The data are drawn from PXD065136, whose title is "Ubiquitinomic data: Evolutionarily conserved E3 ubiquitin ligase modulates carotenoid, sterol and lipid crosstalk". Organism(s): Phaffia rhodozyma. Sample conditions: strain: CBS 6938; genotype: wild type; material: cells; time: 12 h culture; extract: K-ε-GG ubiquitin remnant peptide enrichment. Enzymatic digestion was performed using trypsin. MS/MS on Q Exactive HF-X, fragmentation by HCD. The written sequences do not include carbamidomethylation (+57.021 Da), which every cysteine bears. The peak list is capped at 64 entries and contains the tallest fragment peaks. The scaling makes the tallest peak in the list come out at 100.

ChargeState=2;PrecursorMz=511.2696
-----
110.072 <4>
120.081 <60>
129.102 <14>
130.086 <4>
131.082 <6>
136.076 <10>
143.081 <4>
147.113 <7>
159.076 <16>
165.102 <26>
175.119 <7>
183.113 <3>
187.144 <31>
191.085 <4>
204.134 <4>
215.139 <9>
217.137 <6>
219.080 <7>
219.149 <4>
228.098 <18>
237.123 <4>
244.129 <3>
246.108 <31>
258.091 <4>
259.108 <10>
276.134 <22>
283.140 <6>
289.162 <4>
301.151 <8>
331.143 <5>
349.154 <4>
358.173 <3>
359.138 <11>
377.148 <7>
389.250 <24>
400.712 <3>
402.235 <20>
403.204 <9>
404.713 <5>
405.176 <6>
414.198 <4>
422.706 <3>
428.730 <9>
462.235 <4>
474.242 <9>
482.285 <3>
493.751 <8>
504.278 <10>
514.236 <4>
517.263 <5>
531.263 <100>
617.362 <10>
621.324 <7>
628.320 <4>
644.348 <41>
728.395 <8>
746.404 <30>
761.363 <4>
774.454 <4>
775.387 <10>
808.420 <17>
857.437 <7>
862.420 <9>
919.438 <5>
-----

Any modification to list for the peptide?
Yes, this peptide has a diglycine remnant of ubiquitin on K6.

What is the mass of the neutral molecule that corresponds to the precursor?
1020.525 Da. Working: subtract the proton mass 1.00728 from the m/z, then multiply by 2.

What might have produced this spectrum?
FQELDK[+114.0429]K
Match probability: 99%
Not ruled out: none close

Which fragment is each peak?
120.081 is imm. F | 746.404 is y_5 | 389.250 is y_2 | 276.134 is b_2 | 129.102 is y_1-H2O | 259.108 is b_2-NH3 | 504.278 is y_3 | 617.362 is y_4 | 428.730 is y_6-H2O 2+ | 728.395 is y_5-H2O | 857.437 is y_6-NH3 | 147.113 is y_1 | 405.176 is b_3 | 130.086 is y_1-NH3

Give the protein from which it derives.
Inorganic phosphate transporter (A0A0F7SEH5), residues 670 to 676.

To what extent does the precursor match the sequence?
The m/z calculates to 511.2693, so the error is +0.6 ppm.

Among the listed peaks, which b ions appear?
b2 and b3.

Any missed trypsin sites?
The peptide contains none.